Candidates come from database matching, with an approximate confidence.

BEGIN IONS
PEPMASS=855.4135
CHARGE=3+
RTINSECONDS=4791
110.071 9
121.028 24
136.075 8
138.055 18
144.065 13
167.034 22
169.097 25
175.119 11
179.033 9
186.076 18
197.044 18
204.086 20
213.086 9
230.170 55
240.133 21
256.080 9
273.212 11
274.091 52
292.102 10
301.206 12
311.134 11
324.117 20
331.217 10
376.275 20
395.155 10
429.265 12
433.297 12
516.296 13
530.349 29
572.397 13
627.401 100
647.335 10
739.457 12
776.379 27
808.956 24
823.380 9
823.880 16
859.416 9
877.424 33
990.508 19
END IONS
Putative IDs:
* [+229.1629]-AQSMETLPPGK[+229.1629] and O-linked sugar of composition HexNAc1Hex1NeuAc2 (+947.323 Da), position not fixed by the fragments	0.90
Ion assignments: {"HexNAc fragment": 138.06, "HexNAc fragment": 144.07, "HexNAc-H2O": 186.08, "HexNAc": 204.09, "whole tag": 230.17, "a1+": 273.21, "NeuAc-H2O": 274.09, "NeuAc": 292.10, "b1+": 301.21, "y1+": 376.28, "b2+": 429.27, "y2+": 433.30, "b3+": 516.30, "y3+": 530.35, "y4+": 627.40, "b4+": 647.34, "b5+": 776.38, "Y0++": 808.96, "b6-H2O+": 859.42, "b6+": 877.42, "b7+": 990.51}

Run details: Source species: Homo sapiens. The sample: strain: KKU-100; material: biliary tract cancer cells; extract: whole proteome. Protease: trypsin. Measured on Q Exactive.